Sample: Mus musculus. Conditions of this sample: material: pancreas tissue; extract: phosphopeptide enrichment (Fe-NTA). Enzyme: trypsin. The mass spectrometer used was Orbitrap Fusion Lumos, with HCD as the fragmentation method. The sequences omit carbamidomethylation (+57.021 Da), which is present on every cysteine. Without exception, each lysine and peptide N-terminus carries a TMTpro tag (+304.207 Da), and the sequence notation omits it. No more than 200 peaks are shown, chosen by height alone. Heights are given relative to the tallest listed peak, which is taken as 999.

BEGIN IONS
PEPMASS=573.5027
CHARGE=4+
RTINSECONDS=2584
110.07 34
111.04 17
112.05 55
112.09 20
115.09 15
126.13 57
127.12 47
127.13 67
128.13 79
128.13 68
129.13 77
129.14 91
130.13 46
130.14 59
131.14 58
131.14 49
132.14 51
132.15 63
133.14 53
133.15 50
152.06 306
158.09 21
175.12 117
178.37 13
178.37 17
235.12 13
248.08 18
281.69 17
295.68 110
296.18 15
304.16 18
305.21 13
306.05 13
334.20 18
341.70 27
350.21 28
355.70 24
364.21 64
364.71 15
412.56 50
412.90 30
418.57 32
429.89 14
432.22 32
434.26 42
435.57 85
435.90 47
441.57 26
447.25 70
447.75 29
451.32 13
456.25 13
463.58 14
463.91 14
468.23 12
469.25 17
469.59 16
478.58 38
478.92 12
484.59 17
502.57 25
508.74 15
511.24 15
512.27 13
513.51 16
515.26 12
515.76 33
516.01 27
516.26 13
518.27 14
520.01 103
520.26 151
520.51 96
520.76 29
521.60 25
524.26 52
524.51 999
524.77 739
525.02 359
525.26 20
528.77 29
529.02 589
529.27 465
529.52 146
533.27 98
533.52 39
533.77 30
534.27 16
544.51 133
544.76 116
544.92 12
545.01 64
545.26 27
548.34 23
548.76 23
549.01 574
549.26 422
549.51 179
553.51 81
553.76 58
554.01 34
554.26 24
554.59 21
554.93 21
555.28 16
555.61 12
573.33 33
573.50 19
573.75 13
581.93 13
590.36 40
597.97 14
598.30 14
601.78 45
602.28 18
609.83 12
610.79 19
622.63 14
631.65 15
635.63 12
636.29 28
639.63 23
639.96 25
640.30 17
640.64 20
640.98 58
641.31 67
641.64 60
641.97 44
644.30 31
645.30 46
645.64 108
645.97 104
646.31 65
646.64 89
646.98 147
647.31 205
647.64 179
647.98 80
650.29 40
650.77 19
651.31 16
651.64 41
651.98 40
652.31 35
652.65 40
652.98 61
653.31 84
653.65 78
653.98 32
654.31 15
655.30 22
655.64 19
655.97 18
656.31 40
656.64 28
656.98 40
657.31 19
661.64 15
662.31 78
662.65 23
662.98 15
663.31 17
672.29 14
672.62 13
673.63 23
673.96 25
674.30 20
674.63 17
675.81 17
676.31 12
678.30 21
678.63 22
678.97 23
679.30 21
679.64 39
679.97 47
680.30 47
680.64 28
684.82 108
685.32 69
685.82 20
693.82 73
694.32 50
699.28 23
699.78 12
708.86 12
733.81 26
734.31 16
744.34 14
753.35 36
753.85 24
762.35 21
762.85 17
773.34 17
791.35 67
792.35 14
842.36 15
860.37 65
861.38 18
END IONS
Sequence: ERHPS(ph)WRS(ph)EETQER
Probability correct: 99%
Molecular formula: C83[13C]7H142N28[15N]2O36P2
Precursor error: -1.6 ppm
Share of listed intensity explained: 28%
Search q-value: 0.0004
Residues the ladder does not order: P4-S5, W6-S8
Fragment matches: 175.12 (y1), 304.16 (y2), 432.22 (y3), 533.27 (y4), 662.31 (y5), 791.35 (y6), 650.77 (y9²⁺), 434.26 (b1), 590.36 (b2), 295.68 (b2²⁺), 364.21 (b3²⁺), 158.09 (y1-NH3), 515.26 (y4-H2O), 644.30 (y5-H2O), 773.34 (y6-H2O), 860.37 (y7-H3PO4), 508.74 (y8-H3PO4²⁺), 601.78 (y9-H3PO4²⁺), 733.81 (y11-H3PO4²⁺), 355.70 (b3-NH3²⁺), 447.25 (b5-H3PO4²⁺), 549.01 (parent-H3PO4⁴⁺), 573.50 (parent⁴⁺), 110.07 (imm. H), 112.09 (imm. R-NH3), 305.21 (intact tag), 126.13 (reporter ion), 127.12 (reporter ion), 127.13 (reporter ion), 128.13 (reporter ion), 128.13 (reporter ion), 129.13 (reporter ion), 129.14 (reporter ion), 130.13 (reporter ion), 130.14 (reporter ion), 131.14 (reporter ion), 131.14 (reporter ion), 132.14 (reporter ion), 132.15 (reporter ion), 133.14 (reporter ion), 133.15 (reporter ion), 296.18 (b2²⁺ isotope), 364.71 (b3²⁺ isotope), 447.75 (b5-H3PO4²⁺ isotope), 534.27 (y4 isotope), 549.26 (parent-H3PO4⁴⁺ isotope), 549.51 (parent-H3PO4⁴⁺ 2nd isotope), 573.75 (parent⁴⁺ isotope), 602.28 (y9-H3PO4²⁺ isotope), 663.31 (y5 isotope), 734.31 (y11-H3PO4²⁺ isotope), 792.35 (y6 isotope), 861.38 (y7-H3PO4 isotope)